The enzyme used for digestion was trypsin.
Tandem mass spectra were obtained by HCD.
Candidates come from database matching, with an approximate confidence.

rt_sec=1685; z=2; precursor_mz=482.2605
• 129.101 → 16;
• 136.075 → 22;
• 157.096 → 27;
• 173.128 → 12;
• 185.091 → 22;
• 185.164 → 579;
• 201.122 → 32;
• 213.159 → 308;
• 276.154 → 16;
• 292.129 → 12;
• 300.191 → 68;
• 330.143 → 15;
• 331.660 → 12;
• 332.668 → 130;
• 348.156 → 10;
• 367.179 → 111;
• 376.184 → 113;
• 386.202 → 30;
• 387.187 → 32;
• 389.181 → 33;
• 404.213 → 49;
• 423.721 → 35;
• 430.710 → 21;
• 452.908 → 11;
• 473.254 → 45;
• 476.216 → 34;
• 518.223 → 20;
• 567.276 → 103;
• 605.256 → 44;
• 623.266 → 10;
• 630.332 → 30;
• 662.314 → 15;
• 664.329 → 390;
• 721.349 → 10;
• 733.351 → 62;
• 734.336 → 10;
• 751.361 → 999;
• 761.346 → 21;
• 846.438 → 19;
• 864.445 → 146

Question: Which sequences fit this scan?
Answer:
  VLSPYQEK [0.99]

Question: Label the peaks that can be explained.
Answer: 751.36 [y6] | 185.16 [a2] | 664.33 [y5] | 213.16 [b2] | 864.45 [y7] | 332.67 [y5^2+] | 376.18 [y6^2+] | 367.18 [y6-H2O^2+] | 567.28 [y4] | 300.19 [b3] | 733.35 [y6-H2O] | 404.21 [y3] | 473.25 [precursor-H2O^2+] | 423.72 [y7-H2O^2+] | 476.22 [internal SPYQ] | 389.18 [internal PYQ] | 387.19 [y3-NH3] | 201.12 [internal LS] | 386.20 [y3-H2O] | 157.10 [internal SP-CO] | 136.08 [imm(Y)] | 185.09 [internal SP] | 518.22 [internal PYQE] | 846.44 [y7-H2O] | 276.15 [y2] | 129.10 [y1-H2O] | 330.14 [internal SPY-H2O] | 173.13 [internal LS-CO] | 292.13 [internal YQ] | 734.34 [y6-NH3] | 348.16 [internal SPY]

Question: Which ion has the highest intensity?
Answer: The peak at m/z 751.361 is the ion y6, which here means the last 6 residues (SPYQEK), charge 1+.

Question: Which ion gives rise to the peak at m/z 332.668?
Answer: The signal at m/z 332.668 is annotated y5^2+: the last 5 residues (PYQEK), charge 2+.

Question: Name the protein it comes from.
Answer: RHTO0S27e00276g1_1 (RHTO0S_27e00276g, A0A061BHJ7, Rhodotorula toruloides), residues 1197 to 1204; number of other genes with the same peptide: 2.

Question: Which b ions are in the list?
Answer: b2 and b3.